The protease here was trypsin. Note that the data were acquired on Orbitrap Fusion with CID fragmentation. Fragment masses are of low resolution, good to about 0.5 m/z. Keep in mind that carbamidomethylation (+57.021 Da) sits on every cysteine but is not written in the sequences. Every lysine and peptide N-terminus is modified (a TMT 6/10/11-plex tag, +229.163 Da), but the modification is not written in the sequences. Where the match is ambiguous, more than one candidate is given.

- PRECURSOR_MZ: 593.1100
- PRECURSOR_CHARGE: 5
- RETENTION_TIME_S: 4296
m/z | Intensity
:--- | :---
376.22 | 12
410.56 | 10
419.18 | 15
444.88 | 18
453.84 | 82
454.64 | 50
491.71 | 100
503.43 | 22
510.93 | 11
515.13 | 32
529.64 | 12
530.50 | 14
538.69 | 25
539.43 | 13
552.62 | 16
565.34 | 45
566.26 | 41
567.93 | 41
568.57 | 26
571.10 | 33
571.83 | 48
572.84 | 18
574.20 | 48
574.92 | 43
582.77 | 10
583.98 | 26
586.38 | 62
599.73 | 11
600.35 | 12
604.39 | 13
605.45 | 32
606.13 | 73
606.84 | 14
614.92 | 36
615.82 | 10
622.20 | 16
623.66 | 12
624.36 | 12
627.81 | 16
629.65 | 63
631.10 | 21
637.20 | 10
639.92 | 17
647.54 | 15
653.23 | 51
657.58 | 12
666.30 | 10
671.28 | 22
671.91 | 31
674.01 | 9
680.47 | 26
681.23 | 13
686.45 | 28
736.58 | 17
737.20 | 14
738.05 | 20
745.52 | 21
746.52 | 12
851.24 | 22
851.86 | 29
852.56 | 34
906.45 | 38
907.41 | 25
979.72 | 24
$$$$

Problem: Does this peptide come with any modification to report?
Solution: Yes. Modification(s): oxidation on M22.

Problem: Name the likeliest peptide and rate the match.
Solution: HSQDLAFLSMLNDIAAVPATAM[Oxidation]PFR - 0.99

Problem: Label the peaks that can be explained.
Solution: 419.18 y3; 453.84 y8^2+; 503.43 y9^2+; 614.92 b9^2+; 631.10 y12^2+; 637.20 y5; 745.52 y14^2+; 906.45 y8; 907.41 y8 M+1

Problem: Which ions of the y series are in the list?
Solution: y3, y5, y8, y9, y12 and y14.

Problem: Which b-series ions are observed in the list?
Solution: b9.

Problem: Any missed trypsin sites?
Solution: No.